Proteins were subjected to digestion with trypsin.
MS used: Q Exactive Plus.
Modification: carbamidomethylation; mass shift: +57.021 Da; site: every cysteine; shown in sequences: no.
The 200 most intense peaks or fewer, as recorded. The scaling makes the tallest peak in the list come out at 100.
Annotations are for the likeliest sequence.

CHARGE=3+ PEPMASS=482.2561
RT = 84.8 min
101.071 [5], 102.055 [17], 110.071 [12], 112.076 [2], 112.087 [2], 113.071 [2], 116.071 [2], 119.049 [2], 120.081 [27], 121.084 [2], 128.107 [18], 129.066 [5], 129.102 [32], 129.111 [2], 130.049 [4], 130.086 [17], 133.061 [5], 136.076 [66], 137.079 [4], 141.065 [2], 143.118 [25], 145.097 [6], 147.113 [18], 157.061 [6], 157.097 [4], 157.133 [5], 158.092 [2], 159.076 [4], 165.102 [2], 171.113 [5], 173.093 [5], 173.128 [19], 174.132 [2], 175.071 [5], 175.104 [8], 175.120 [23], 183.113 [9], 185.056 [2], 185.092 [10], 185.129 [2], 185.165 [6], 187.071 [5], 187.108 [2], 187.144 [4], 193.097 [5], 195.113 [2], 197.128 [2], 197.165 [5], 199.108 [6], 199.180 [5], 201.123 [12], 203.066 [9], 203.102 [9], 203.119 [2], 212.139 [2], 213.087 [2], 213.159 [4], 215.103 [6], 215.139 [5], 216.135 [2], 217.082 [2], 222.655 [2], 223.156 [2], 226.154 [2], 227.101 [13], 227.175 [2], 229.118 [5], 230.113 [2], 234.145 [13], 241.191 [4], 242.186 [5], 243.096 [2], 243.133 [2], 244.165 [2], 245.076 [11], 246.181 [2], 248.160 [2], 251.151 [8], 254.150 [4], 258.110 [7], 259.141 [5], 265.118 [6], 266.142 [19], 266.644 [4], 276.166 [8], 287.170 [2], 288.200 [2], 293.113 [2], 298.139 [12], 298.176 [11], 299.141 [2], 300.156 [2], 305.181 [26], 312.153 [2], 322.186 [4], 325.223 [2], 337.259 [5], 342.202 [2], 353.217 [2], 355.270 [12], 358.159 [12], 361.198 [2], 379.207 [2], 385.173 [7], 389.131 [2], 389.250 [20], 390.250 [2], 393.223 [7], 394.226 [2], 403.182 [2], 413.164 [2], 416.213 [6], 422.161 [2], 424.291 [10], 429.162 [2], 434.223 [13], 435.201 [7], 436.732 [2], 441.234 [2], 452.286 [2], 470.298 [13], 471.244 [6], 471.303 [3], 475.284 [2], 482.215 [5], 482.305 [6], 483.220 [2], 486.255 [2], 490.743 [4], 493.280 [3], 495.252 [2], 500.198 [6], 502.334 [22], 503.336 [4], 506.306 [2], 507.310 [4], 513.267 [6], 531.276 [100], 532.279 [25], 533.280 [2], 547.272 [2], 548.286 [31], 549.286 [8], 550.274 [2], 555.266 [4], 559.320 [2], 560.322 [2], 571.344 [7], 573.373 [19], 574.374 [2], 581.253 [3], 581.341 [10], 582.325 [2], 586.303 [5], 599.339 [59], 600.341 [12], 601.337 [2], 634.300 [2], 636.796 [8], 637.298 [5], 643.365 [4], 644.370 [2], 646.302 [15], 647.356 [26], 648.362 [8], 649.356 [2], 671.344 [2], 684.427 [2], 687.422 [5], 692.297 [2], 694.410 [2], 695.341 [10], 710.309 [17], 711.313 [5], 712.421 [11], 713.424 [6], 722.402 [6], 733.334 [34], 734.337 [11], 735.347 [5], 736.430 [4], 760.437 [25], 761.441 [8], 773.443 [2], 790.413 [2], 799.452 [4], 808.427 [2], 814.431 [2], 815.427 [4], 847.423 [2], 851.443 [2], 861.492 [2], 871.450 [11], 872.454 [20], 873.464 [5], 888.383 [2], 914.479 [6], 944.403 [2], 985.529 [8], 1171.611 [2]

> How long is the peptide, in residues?
13 residues.

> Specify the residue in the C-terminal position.
Lysine (K).

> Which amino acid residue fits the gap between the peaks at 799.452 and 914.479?
The observed gap, 115.027, agrees with the residue mass of aspartate (D), 115.027.

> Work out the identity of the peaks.
y1 at 147.113 | y2 at 234.145 | y3 at 305.181 | y4 at 434.223 | y5 at 531.276 | y5^2+ at 266.142 | y6 at 646.302 | y7 at 733.334 | b2 at 242.186 | b3 at 355.270 | b4 at 470.298 | b5 at 599.339 | b6 at 712.421 | b7 at 799.452 | b8 at 914.479 | y1-H2O at 129.102 | y1-NH3 at 130.086 | y2-H2O at 216.135 | y3-H2O at 287.170 | y4-H2O at 416.213 | y5-H2O at 513.267 | b3-H2O at 337.259 | b4-H2O at 452.286 | b6-H2O at 694.410 | a5 at 571.344 | a6 at 684.427 | internal PEA at 298.139 | internal LLD at 342.202 | internal LDE at 358.159 | internal PEAS at 385.173 | internal DPEA at 413.164 | internal SDPE at 429.162 | internal LLDE at 471.244 | imm. E at 102.055 | y5^2+ M+1 at 266.644 | internal PEA M+1 at 299.141 | b4 M+1 at 471.303 | y5 M+1 at 532.279 | y5 M+2 at 533.280 | b5 M+1 at 600.341 | b6 M+1 at 713.424 | y7 M+1 at 734.337 | y7 M+2 at 735.347

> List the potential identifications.
1) KLLDELSDPEASK, 99%

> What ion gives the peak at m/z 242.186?
The peak at m/z 242.186 is b2: the first 2 residues (KL), charge 1+.

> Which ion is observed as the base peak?
The m/z 531.276 peak is y5, meaning the last 5 residues (PEASK), charge 1+.

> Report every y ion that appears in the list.
y1, y2, y3, y4, y5, y6 and y7.

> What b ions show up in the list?
b2, b3, b4, b5, b6, b7 and b8.